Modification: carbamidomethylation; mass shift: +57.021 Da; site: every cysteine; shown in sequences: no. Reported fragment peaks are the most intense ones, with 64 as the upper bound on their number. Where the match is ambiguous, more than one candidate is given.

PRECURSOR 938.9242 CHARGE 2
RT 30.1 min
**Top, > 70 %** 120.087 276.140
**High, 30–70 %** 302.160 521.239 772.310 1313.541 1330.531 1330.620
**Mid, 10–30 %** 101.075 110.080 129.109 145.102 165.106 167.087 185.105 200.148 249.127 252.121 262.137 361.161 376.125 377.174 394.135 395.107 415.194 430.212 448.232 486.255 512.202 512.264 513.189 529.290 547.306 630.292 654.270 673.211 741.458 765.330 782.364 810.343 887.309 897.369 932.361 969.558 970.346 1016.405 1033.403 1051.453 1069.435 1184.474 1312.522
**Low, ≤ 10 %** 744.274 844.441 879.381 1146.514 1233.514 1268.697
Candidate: ATFQVPSITCNHCVDK [almost certain, 99%]
Theoretical neutral mass: 1875.8608 Da; Intensity explained: 38%; Bonds covered: 9 of 15; Protein match: COP-associated protein (copP, Q48271); Position in protein: 3-18; Stretches of unproven order: A1-Q4, N11-H12, C13-V14, D15-K16
Peak labels: 262.137 (y(2)), 521.239 (y(4)), 772.310 (y(6)), 932.361 (y(7)), 1033.403 (y(8)), 1146.514 (y(9)), 1233.514 (y(10)), 1330.620 (y(11)), 448.232 (b(4)), 547.306 (b(5)), 844.441 (b(8)), 1016.405 (y(8)-NH3), 1312.522 (y(11)-H2O), 1313.541 (y(11)-NH3), 302.160 (b(3)-H2O), 430.212 (b(4)-H2O), 529.290 (b(5)-H2O), 145.102 (a(2)), 376.125 (internal-TCN), 377.174 (internal-TFQ), 513.189 (internal-TCNH)

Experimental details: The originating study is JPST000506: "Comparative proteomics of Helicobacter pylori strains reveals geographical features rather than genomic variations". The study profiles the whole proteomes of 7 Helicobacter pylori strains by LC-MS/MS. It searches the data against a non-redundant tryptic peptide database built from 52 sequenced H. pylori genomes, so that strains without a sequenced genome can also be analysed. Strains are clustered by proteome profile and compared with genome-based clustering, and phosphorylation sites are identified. Recorded for this sample: organism: Helicobacter pylori. Digestion was done with trypsin.